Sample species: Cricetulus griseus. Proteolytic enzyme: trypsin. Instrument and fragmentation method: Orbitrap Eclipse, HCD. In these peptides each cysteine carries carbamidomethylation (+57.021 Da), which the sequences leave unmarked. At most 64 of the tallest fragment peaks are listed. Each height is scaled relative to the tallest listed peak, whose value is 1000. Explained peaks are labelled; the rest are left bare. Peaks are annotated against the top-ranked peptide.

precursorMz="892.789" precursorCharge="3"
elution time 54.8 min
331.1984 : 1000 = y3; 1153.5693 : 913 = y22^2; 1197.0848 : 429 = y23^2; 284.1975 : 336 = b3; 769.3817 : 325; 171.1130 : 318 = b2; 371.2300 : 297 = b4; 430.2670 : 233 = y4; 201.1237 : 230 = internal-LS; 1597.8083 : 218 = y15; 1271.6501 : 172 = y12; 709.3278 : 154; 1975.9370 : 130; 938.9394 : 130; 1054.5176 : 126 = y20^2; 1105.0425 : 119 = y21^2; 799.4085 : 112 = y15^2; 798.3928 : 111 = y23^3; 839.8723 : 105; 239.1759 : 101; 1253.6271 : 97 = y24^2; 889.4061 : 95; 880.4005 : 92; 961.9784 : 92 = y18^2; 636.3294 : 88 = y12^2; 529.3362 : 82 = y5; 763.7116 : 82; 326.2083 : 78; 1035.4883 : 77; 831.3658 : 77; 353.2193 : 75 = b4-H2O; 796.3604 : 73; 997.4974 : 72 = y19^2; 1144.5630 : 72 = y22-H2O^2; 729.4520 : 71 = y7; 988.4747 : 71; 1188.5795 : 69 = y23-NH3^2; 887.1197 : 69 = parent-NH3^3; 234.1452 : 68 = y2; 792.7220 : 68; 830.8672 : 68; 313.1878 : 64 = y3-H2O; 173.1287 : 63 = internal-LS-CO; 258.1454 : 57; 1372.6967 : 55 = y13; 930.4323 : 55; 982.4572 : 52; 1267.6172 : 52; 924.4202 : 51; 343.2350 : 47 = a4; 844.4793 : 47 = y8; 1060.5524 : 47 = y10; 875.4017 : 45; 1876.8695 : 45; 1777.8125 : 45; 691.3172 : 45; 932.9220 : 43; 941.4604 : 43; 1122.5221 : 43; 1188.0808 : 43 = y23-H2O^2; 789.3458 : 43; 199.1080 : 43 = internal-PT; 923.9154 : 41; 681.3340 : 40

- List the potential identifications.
  GLLSPTNATSHPQTPNSEDTVVVPSK
Chance of being right: 99%
Lower-ranked matches: n/a